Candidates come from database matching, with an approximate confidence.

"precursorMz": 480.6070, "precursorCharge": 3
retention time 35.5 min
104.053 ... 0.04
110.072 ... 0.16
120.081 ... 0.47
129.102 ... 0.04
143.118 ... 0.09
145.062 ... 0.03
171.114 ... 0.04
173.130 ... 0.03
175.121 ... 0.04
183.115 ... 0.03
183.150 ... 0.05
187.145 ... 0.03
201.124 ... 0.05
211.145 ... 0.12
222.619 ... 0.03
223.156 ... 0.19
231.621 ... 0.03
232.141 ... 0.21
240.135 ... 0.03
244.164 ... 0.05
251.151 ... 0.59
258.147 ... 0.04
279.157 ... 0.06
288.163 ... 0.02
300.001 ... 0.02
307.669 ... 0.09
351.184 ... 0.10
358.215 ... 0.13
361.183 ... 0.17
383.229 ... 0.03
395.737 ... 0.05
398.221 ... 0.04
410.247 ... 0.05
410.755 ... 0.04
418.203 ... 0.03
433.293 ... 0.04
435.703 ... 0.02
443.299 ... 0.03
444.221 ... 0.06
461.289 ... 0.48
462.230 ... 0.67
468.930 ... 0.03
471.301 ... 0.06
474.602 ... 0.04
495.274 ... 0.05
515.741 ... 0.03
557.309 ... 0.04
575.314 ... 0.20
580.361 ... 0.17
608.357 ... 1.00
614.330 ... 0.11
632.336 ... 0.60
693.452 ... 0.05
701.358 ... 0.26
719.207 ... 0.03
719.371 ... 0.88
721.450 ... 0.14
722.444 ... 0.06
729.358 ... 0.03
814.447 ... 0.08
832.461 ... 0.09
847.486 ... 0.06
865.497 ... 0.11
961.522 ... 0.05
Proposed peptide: HLPLFLSGLTEGR
Confidence: confident, 99%
Other possibilities: n/a
Mods: none; Chemical formula: C66H106N18O18; Monoisotopic mass: 1438.7932 Da; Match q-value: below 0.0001; From protein: Iron-sulfur cluster-binding protein (SAMN02745219_00336, A0A1M6B7J8); Residues: 434-446
Assigned peaks:
* 110.072 = immonium H
* 120.081 = immonium F
* 143.118 = int(GL-CO)
* 145.062 = int(SG)
* 171.114 = int(GL)
* 173.130 = int(LS-CO)
* 175.121 = y1
* 183.115 = int(LS-H2O)
* 183.150 = int(LP-CO)
* 201.124 = int(LS)
* 211.145 = int(LP)
* 223.156 = a2
* 231.621 = y4²⁺
* 232.141 = y2
* 240.135 = int(LSG-H2O)
* 251.151 = b2
* 258.147 = int(LSG)
* 279.157 = y5-H2O²⁺
* 288.163 = y5²⁺
* 307.669 = y6-H2O²⁺
* 351.184 = y7-H2O²⁺
* 358.215 = int(PLF)
* 361.183 = y3
* 395.737 = b7-H2O²⁺
* 433.293 = a4
* 444.221 = y4-H2O
* 461.289 = b4
* 462.230 = y4
* 471.301 = int(LPLF)
* 474.602 = precursor-H2O³⁺
* 557.309 = y5-H2O
* 575.314 = y5
* 580.361 = a5
* 608.357 = b5
* 614.330 = y6-H2O
* 632.336 = y6
* 693.452 = a6
* 701.358 = y7-H2O
* 719.371 = y7
* 721.450 = b6
* 814.447 = y8-H2O
* 832.461 = y8
* 847.486 = b8-H2O
* 865.497 = b8
* 961.522 = y9-H2O

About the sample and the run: The sample originates from Desulfofundulus sp. TPOSR. Sample details: strain: TPOSR (DSM 110707); genome: GCF_011393055.1; material: cells; treatment: lactate (20 mM) as electron donor; time: mid-exponential phase. Protease: trypsin. Spectra from Orbitrap Exploris 480, fragmentation method HCD.